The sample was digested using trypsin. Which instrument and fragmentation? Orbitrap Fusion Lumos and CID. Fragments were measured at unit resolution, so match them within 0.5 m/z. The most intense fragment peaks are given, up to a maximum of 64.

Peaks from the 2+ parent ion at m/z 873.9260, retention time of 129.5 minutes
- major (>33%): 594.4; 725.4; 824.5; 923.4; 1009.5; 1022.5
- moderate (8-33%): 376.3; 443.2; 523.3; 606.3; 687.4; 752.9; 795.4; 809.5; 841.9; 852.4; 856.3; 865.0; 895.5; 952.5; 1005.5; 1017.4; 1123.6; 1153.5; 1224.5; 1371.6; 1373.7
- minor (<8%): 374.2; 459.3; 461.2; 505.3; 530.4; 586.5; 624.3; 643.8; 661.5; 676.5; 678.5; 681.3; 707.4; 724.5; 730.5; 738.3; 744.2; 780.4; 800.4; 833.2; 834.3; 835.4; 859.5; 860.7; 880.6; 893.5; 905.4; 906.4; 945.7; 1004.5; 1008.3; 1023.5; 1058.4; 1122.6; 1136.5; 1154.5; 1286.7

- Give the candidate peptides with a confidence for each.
  #1 (ac)-SIMSYNGGAVMAM(ox)K(tmt) (prob. 99%)

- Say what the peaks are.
  - y4, 725.4
- b10, 1022.5
- y5, 824.5
- y3, 594.4
- b9, 923.4
- y8, 1009.5
- y9, 1123.6
- b11, 1153.5
- y2, 523.3
- b5-H2O, 606.3
- b12, 1224.5
- y7, 952.5
- b8, 852.4
- b7, 795.4
- y1, 376.3
- precursor-H2O++, 865.0
- y11++, 687.4
- b10-NH3, 1005.5
- y12++, 752.9
- y6, 895.5
- y13++, 809.5
- y11, 1373.7
- b13, 1371.6
- b4-H2O, 443.2
- y10, 1286.7
- b4, 461.2
- b9-NH3, 906.4
- b10-H2O, 1004.5
- b9-H2O, 905.4
- b8-NH3, 835.4
- b3, 374.2
- b10 M+1, 1023.5
- b11-NH3, 1136.5
- b5, 624.3
- y10++, 643.8
- y4-H2O, 707.4
- b6, 738.3
- b11 M+1, 1154.5

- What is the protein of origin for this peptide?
  Proteasome subunit beta type-3 (PSMB3, P49720), residues 2 to 15.